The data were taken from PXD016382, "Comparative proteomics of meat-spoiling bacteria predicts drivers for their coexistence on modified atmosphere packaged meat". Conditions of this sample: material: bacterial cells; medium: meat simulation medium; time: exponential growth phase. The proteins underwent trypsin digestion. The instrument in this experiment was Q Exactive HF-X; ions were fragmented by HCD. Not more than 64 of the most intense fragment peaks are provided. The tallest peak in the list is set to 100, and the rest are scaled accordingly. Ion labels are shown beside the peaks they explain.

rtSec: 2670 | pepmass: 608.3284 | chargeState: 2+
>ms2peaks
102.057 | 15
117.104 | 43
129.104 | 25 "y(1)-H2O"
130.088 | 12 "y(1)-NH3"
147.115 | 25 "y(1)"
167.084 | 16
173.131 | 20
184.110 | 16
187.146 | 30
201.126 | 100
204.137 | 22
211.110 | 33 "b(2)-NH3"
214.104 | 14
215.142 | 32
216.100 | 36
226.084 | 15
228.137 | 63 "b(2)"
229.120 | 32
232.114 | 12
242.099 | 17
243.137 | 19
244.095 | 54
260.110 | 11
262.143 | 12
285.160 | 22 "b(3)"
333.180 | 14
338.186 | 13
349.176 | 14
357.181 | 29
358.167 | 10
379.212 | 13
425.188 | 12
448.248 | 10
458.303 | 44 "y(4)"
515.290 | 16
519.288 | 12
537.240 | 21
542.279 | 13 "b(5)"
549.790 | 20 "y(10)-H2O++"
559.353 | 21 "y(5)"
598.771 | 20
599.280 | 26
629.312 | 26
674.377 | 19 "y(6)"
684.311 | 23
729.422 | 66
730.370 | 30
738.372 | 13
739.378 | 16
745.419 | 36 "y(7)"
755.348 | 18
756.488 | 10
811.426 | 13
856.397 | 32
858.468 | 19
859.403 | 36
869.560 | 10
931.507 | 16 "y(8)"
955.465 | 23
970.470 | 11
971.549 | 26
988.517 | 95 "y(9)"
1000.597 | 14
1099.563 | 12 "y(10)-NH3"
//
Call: VQGWADTPLTK, 99%
Modified residues: none; Precursor mass error: +10.4 ppm; Intensity explained: 29%; Observed mass: 1214.642 Da